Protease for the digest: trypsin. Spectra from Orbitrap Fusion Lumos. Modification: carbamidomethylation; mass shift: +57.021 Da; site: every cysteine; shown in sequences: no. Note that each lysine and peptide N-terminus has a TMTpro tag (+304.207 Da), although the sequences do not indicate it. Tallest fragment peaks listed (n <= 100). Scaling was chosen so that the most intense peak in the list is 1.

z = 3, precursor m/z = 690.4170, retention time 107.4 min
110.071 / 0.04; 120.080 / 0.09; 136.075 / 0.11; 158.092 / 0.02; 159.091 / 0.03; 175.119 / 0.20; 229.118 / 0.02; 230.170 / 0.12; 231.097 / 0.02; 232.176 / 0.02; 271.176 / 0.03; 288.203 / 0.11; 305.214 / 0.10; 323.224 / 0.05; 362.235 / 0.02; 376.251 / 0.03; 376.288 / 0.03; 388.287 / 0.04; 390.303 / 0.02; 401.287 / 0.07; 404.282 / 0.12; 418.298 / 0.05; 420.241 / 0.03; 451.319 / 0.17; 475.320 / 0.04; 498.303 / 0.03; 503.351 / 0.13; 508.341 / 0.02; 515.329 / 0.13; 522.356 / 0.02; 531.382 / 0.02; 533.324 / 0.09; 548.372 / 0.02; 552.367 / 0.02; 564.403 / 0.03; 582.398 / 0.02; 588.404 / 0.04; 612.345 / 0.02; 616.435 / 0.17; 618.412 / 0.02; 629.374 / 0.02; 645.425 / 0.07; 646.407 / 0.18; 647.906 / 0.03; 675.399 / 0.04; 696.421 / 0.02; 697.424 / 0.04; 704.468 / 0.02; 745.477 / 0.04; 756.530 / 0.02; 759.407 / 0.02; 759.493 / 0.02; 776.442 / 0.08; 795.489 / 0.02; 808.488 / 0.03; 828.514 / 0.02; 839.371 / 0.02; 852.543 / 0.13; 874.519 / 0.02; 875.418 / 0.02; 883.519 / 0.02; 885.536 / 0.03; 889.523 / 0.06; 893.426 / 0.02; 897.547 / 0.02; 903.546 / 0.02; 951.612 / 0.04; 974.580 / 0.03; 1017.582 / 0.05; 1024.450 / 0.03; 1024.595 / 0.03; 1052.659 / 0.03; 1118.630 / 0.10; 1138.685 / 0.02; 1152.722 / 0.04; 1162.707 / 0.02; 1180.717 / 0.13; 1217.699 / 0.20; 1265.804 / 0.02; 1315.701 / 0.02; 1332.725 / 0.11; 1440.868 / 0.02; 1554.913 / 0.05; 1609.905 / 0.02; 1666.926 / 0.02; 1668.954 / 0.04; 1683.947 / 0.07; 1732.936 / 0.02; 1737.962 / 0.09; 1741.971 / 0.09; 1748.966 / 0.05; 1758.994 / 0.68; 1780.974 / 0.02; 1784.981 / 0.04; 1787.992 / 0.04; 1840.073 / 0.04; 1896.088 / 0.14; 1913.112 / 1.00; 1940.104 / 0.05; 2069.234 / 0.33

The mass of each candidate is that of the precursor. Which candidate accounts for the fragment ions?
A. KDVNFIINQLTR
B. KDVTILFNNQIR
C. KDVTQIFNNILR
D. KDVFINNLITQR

The peptide is KDVTQIFNNILR (C).

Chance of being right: 99%
Peak identities: [(2069.234, "precursor+"), (175.119, "y1+"), (1217.699, "y10+"), (515.329, "y4+"), (852.543, "b2+"), (1180.717, "b5+"), (288.203, "y2+"), (1332.725, "y11+"), (305.214, "tag ion"), (1118.630, "y9+"), (120.080, "Imm-F"), (776.442, "y6+"), (401.287, "y3+"), (889.523, "y7+"), (1017.582, "y8+"), (1554.913, "b8+"), (951.612, "b3+"), (1152.722, "a5+"), (1668.954, "b9+"), (1052.659, "b4+"), (498.303, "y4-NH3+"), (271.176, "y2-NH3+"), (629.374, "y5+"), (1440.868, "b7+"), (612.345, "y5-NH3+"), (158.092, "y1-NH3+"), (1315.701, "y11-NH3+"), (759.407, "y6-NH3+"), (1162.707, "b5-H2O+")]